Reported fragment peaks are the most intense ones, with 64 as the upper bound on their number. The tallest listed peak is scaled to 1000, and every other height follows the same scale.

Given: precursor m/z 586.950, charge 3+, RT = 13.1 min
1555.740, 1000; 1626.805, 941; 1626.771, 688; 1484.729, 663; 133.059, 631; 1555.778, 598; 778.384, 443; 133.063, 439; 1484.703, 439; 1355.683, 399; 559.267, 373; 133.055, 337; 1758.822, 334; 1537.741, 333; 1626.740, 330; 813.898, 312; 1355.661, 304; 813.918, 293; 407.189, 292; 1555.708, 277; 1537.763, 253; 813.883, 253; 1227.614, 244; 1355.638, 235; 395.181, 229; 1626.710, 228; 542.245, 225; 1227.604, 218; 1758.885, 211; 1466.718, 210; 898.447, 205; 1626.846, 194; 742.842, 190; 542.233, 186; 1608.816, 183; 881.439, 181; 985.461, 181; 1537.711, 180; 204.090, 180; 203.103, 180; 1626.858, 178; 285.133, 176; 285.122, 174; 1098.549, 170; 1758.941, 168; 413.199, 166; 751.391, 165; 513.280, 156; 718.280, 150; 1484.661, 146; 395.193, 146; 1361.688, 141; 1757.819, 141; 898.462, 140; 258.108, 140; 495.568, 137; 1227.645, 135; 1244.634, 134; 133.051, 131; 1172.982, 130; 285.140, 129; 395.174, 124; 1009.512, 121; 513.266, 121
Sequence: HFQEKVESLEQEAAN (prob. 99%)
Formula: C75H115N21O28
Matched intensity: 42%
Bonds covered: 11 of 14
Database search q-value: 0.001
Protein: Amyloid-beta precursor protein (APP, P05067)
Residues: 434-448
Order not fixed by the main ion series: H1-F2, K5-E7
Peaks accounted for:
| m/z | ion |
|---|---|
| 1555.740 | b13 |
| 1626.771 | b14 |
| 133.059 | y1 |
| 778.384 | b13++ |
| 1484.703 | b12 |
| 1758.822 | precursor |
| 1537.741 | b13-H2O |
| 813.898 | b14++ |
| 1355.661 | b11 |
| 395.181 | b3-H2O |
| 1227.604 | b10 |
| 1466.718 | b12-H2O |
| 898.447 | b7 |
| 742.842 | b12++ |
| 542.233 | b4 |
| 1608.816 | b14-H2O |
| 881.439 | b7-NH3 |
| 985.461 | b8 |
| 204.090 | y2 |
| 285.133 | b2 |
| 1098.549 | b9 |
| 413.199 | b3 |
| 751.391 | b6-H2O |
| 258.108 | y3-NH3 |

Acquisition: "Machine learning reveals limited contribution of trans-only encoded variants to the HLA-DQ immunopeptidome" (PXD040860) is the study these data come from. The material is from Homo sapiens. The sample: run type: fraction series; strain: IHW09093; material: HLA-homozygous B lymphoblastoid cells; medium: RPMI with 15% fetal bovine serum and sodium pyruvate; extract: HLA-DQ-bound peptides (SPVL3 antibody affinity eluate); fraction: RP-HPLC fraction 19. Measurement was carried out with no protease digestion. For these measurements the instrument was TripleTOF 5600.